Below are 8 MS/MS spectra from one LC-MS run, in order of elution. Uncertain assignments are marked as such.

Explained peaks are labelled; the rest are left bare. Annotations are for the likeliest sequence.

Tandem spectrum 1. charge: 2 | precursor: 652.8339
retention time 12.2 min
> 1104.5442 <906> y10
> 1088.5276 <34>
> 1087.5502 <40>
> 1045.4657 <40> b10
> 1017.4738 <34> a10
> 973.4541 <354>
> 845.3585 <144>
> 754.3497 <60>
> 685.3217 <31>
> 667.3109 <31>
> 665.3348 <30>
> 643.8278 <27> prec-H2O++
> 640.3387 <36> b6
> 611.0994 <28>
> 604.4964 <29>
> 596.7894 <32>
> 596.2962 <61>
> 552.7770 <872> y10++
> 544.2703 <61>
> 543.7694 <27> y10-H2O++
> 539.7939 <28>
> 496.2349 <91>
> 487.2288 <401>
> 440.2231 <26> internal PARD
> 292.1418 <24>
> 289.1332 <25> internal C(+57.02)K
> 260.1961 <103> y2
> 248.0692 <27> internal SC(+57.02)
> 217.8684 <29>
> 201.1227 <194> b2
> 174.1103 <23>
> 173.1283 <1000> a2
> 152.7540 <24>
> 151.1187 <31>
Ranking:
1) TVPARDGTSC(+57.02)KL	more likely than not

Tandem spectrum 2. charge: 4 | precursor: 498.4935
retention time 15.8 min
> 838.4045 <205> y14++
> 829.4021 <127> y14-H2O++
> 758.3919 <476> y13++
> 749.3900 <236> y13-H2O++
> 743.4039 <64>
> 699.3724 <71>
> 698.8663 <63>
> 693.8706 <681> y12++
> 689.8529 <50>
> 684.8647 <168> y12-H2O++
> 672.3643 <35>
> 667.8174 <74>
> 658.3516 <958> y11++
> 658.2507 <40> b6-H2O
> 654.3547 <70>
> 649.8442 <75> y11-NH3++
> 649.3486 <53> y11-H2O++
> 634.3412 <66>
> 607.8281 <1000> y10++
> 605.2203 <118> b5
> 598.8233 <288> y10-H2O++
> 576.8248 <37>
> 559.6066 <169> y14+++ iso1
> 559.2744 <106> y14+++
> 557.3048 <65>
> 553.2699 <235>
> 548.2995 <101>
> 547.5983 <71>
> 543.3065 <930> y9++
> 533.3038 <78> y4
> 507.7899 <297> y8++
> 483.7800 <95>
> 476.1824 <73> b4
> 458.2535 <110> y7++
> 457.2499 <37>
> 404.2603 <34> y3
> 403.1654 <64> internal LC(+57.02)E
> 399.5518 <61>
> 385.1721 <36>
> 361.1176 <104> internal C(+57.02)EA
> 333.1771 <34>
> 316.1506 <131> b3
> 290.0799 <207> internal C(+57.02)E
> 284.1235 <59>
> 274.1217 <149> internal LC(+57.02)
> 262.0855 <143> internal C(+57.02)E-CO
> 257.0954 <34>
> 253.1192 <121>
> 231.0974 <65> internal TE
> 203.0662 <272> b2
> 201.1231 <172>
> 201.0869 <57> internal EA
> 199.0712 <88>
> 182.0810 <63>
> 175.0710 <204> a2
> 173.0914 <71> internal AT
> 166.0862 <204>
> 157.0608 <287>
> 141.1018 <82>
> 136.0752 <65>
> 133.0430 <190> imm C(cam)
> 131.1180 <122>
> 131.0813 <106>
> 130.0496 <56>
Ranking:
1) SDLC(+57.02)EATEAVRPEERKT	almost certain
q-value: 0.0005

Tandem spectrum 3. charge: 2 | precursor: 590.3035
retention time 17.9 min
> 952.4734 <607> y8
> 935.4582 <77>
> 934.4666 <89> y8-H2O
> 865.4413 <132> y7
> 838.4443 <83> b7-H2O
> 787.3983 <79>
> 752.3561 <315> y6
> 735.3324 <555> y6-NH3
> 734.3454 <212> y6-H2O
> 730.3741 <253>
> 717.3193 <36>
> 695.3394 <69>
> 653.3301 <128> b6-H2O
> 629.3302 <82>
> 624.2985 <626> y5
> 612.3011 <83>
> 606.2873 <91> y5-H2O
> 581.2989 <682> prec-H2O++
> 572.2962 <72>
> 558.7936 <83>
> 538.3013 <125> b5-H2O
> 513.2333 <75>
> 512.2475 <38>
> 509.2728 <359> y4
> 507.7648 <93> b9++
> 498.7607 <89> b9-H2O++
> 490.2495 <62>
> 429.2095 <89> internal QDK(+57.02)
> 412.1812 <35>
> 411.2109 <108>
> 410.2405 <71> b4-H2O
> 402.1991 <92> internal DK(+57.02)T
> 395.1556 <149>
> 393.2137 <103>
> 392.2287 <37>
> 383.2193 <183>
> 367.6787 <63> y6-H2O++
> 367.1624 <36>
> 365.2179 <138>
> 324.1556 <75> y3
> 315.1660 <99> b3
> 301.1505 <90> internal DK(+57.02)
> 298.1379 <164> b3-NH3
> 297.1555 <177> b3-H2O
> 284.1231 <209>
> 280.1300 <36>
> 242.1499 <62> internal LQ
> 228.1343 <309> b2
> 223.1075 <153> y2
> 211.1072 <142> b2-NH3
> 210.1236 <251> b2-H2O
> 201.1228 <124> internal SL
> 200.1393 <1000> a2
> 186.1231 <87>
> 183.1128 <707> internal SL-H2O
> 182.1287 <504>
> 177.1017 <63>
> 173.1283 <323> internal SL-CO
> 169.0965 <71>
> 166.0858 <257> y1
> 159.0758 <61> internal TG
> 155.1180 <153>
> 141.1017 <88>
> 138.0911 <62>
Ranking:
1) QVSLQDK(+57.02)TGF	more likely than not

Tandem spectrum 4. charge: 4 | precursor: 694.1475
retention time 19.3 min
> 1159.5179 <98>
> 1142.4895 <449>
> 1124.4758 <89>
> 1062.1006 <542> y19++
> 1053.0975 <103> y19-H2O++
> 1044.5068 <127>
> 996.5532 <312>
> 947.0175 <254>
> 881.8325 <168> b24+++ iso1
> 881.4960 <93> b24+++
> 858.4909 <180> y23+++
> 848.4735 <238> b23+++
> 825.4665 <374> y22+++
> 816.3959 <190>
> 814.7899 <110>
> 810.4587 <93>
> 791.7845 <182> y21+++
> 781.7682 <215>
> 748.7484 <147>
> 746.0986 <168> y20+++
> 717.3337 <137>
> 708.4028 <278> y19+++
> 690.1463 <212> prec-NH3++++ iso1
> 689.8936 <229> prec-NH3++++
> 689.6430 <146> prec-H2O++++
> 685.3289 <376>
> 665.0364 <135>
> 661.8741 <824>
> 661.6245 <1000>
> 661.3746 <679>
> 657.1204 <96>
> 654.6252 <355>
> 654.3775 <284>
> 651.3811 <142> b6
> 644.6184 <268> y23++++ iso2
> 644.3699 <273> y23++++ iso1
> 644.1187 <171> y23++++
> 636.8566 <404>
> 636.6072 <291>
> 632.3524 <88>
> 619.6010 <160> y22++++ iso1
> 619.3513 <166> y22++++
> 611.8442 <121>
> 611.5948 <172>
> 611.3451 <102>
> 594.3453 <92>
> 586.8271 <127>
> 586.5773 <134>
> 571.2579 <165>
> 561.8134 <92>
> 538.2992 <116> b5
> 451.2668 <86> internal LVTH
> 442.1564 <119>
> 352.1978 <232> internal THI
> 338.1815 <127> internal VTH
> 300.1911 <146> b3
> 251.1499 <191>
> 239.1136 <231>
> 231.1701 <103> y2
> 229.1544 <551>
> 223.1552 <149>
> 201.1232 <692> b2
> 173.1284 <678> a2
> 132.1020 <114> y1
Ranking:
1) SLVTHIPAGARDIQIVERK(+57.02)KSADVL	less likely
2) SLVTHIPAGARDIQIVERKK(+57.02)SADVL	less likely
3) SLVTHIPAGARD(+57.02)IQIVERKKSADVL	less likely
Same sequence; the site is what is uncertain.

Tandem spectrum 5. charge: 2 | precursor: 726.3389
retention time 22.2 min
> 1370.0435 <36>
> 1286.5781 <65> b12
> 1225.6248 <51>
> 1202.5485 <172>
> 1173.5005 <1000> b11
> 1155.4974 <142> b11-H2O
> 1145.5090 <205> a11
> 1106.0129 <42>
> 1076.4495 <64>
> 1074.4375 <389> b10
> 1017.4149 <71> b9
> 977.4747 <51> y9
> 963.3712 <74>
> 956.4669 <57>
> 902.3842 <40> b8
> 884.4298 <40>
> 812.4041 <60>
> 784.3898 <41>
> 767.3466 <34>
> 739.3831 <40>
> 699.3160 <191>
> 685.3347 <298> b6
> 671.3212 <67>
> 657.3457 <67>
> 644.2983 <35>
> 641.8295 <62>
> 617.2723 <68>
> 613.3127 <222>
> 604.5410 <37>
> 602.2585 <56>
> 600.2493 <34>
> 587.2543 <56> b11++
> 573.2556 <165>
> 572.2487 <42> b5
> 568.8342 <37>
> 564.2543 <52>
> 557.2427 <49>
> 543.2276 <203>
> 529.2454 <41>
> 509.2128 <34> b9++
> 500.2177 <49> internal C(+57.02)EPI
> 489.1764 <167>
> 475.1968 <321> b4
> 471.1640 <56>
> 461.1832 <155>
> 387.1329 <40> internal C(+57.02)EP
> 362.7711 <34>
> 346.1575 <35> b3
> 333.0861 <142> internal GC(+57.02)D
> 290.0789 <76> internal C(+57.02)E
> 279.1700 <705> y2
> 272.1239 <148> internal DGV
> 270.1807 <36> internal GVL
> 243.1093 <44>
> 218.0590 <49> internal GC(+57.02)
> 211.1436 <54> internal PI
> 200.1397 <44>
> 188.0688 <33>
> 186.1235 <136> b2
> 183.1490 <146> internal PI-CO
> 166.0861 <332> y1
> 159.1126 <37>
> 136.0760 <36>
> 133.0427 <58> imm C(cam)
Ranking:
1) GKC(+57.02)EPIGC(+57.02)DGVLF	almost certain
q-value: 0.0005

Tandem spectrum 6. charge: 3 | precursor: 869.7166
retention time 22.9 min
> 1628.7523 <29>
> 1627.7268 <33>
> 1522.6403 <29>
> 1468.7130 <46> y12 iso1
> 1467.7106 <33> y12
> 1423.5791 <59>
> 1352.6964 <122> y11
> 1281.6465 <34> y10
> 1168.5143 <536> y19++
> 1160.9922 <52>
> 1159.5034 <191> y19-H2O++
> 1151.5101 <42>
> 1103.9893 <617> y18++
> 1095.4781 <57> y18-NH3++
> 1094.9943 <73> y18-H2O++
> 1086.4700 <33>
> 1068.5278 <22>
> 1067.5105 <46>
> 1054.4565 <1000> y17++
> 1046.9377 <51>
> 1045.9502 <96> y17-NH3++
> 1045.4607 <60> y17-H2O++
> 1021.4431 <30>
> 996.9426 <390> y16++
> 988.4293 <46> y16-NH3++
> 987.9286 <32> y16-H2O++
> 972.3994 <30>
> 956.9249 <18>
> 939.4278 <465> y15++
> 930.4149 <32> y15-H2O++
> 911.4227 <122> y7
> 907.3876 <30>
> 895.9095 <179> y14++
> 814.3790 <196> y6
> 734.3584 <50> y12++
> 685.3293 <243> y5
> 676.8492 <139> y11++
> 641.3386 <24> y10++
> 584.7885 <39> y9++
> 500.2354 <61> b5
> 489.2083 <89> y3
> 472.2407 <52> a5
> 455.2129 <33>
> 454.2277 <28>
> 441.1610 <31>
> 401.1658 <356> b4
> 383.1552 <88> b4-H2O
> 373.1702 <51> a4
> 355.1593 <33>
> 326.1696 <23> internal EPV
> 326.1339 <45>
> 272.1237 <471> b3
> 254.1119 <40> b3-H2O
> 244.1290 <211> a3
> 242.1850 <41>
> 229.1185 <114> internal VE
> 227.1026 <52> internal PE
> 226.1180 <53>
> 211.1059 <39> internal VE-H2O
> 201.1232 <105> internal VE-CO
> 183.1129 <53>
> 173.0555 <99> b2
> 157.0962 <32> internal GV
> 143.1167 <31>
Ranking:
1) DGVEVDDSYC(+57.02)DALTRPEPVH(+57.02)EF	about even
2) DGVEVDDSYC(+57.02)DALTRPEPVHE(+57.02)F	less likely
Same sequence; the site is what is uncertain.

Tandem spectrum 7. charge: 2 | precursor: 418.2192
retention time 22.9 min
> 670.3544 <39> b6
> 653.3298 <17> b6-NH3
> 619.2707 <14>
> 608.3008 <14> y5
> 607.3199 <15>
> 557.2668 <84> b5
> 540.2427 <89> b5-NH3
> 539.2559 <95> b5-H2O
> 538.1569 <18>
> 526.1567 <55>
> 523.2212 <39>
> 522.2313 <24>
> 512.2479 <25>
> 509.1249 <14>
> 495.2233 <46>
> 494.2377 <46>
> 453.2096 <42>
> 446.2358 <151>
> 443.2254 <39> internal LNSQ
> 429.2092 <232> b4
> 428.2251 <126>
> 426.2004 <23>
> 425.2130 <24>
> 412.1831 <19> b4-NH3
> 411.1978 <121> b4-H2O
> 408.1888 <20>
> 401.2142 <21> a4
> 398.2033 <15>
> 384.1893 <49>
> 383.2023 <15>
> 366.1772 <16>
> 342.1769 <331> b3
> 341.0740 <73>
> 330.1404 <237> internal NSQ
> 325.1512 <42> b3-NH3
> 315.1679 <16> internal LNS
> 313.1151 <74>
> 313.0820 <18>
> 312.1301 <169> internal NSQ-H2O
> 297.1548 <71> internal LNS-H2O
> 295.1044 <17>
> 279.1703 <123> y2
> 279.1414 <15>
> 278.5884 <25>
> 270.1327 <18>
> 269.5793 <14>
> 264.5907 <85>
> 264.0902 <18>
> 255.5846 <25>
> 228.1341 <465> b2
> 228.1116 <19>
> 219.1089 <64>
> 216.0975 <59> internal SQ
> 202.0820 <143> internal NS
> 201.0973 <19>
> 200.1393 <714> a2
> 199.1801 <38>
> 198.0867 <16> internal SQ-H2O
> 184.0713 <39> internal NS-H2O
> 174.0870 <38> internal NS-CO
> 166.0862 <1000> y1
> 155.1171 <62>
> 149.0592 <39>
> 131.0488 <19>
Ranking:
1) (+57.02)-GLNSQLF	more likely than not

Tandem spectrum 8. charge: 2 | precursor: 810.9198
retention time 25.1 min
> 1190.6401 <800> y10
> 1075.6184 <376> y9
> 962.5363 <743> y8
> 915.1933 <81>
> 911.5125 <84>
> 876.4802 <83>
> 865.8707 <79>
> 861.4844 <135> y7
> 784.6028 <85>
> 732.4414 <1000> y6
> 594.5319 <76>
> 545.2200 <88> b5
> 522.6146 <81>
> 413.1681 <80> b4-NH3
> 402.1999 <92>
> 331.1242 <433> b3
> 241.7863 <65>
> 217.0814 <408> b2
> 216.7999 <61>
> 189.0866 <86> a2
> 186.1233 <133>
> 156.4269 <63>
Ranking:
1) SENVDLTEPIISRF selected as M+1	almost certain
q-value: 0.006

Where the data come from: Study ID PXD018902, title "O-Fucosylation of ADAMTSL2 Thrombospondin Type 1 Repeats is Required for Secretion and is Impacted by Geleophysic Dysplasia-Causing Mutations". The sample analysed here came from Mus musculus. The study maps glycan modifications on the thrombospondin type 1 repeats of ADAMTSL2, including O-fucosylation, glucose-fucose elongation, C-mannosylation and N-glycosylation. Recombinant mouse ADAMTSL2 (wild type or the geleophysic dysplasia mutant S641L) was expressed in HEK293T cells, purified and digested with trypsin or chymotrypsin for glycopeptide mass spectrometry. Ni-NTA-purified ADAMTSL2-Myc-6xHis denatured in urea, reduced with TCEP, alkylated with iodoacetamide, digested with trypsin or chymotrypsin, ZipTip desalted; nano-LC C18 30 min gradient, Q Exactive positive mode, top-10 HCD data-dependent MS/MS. Conditions of this sample: strain: HEK293T (expression host); material: purified recombinant ADAMTSL2-Myc-6xHis protein. Enzymatic digestion was performed using chymotrypsin. Instrument: Q Exactive (fragmentation by HCD).